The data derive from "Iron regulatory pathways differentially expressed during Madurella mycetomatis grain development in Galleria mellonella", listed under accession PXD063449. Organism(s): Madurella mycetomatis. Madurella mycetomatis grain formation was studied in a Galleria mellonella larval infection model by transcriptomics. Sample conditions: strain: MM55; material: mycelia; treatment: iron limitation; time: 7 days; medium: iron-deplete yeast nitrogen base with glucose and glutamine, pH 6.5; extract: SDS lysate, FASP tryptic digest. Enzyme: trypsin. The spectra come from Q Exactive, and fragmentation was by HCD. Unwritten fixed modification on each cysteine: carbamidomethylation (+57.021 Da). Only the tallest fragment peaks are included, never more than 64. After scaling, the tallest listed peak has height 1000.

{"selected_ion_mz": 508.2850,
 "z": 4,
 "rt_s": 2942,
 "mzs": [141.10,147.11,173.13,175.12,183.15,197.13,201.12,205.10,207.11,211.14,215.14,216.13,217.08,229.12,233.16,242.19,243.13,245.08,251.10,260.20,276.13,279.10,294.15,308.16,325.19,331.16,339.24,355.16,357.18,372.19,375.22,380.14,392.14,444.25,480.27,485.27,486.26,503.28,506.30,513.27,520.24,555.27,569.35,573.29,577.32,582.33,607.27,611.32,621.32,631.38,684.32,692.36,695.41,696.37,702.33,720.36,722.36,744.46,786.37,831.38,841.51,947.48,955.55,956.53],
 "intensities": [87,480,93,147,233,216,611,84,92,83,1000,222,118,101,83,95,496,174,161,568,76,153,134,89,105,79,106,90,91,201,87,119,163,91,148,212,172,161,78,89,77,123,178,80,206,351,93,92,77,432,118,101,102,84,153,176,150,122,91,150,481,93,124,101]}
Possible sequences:
* LEISKDEFLNPIKQDIK 0.99
Modifications: none; Chemical formula: C92H152N22O29; Calculated monoisotopic mass: 2029.1096 Da; Share of listed intensity explained: 49%; Cleavages seen: 9 of 16; Residues the ladder does not order: L1-E2, I3-L9
Peaks accounted for: 215.14 = a2+ | 260.20 = y2+ | 243.13 = b2+ | 841.51 = y7+ | 147.11 = y1+ | 631.38 = y5+ | 582.33 = internal PIKQD | 485.27 = y4-H2O+ | 372.19 = internal KQD | 392.14 = internal DEF | 503.28 = y4+ | 955.55 = y8+ | 744.46 = y6+ | 339.24 = internal PIK | 325.19 = internal LNP | 695.41 = internal PIKQDI | 242.19 = y2-H2O+ | 444.25 = internal ISKD | 357.18 = internal QDI | 375.22 = y3+ | 331.16 = internal SKD